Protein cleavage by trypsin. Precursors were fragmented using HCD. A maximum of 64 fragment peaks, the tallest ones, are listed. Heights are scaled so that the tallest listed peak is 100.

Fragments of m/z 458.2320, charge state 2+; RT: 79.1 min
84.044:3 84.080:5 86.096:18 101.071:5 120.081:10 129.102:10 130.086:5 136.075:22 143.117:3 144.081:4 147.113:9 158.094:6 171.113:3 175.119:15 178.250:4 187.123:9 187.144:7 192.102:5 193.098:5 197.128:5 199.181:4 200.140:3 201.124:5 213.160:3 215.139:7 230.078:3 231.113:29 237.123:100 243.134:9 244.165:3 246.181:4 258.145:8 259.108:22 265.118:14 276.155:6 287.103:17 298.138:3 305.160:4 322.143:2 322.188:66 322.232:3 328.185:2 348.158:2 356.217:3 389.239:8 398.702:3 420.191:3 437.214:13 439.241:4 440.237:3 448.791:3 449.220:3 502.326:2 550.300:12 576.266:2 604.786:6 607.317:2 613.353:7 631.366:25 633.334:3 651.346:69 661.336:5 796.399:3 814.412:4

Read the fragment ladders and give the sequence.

Given a precursor m/z of 458.2320 and a charge of 2+, the neutral mass equals 914.449 Da.

In the y series, reading runs from the C-terminus and begins at water plus a proton (19.018):
y1 175.119: +156.101 = R
y2 322.188: +147.069 = F
y3 437.214: +115.026 = D
y4 550.300: +113.086 = L/I
y5 651.346: +101.046 = T
y6 814.412: +163.066 = Y
Whole peptide (MH+) minus the last y ion: 101.04 = T

TYTIDFR matches; calculated mass 914.450 Da. Telling L from I takes more than these masses.

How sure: 0.99
Ions assigned: imm(L/I) (86.096); imm(F) (120.081); imm(Y) (136.075); y1-NH3 (158.094); y1 (175.119); TI-CO internal (187.144); TI-H2O internal (197.128); TI internal (215.139); a2 (237.123); b2 (265.118); y2-NH3 (305.160); y2 (322.188); b3-H2O (348.158); y6-H2O++ (398.702); y3-NH3 (420.191); y3 (437.214); y4 (550.300); b5-H2O (576.266); y5-H2O (633.334); y5 (651.346); y6-H2O (796.399); y6 (814.412)